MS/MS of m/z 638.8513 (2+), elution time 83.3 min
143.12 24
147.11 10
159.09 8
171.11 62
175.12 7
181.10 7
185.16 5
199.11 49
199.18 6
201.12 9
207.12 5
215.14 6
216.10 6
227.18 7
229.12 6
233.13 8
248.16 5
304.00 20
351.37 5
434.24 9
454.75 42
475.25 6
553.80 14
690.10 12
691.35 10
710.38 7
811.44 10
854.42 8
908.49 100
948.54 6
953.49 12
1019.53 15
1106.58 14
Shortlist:
#1 GLPTPTLYWTK - 99%
Mods: none
Molecular formula: C62H93N13O16
Theoretical neutral mass: 1275.6863 Da
Mass error: +1.3 ppm
Intensity explained: 71%
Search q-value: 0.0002
Source protein: Basal cell adhesion molecule (BCAM, Q9MZ08)
Protein positions: 388-398
Organism: Bos taurus
Residues the ladder does not order: G1-L2, P3-T4, L7-Y8
Fragment matches: [(143.12, "a2"), (147.11, "y1"), (159.09, "W immonium"), (171.11, "b2"), (181.10, "internal PT-H2O"), (199.11, "internal PT"), (215.14, "internal TL"), (248.16, "y2"), (434.24, "y3"), (454.75, "y7++"), (553.80, "y9++"), (710.38, "y5"), (811.44, "y6"), (908.49, "y7"), (1106.58, "y9")]

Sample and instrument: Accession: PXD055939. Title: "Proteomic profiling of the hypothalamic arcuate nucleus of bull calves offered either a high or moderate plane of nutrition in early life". Sample species: Bos taurus. Recorded for this sample: material: hypothalamic arcuate nucleus. enzyme=trypsin. These are HCD spectra acquired on Q Exactive HF.